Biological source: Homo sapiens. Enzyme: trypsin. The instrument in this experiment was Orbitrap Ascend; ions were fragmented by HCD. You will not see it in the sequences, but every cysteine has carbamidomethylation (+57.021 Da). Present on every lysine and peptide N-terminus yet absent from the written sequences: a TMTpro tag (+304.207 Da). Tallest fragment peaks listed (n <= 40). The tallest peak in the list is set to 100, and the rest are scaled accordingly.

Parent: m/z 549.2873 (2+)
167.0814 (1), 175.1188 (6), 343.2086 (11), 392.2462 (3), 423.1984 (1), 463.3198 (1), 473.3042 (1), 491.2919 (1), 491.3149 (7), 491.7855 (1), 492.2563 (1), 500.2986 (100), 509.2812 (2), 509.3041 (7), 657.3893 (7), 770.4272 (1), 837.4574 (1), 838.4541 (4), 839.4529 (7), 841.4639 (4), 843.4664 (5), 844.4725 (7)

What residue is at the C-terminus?
Arginine, R.

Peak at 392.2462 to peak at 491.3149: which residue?
Taking the difference yields 99.0687, in agreement with valine (V), residue mass 99.0684.

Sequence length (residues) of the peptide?
7 amino acid residues.

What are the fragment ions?
175.1188 → y1 +R
343.2086 → y3 +PA
392.2462 → b1 +S
491.3149 → b2 +V
509.2812 → y5-H3PO4
473.3042 → b2-H2O
657.3893 → b4-H3PO4
463.3198 → a2
500.2986 → precursor-H3PO4++

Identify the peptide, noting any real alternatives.
SVPS[Phospho]PAR
Estimated probability: 0.95
Other candidates: nothing close

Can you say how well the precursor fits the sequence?
The calculated m/z equals 549.2874; accordingly, the error equals -0.2 ppm.

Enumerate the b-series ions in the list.
b1 and b2.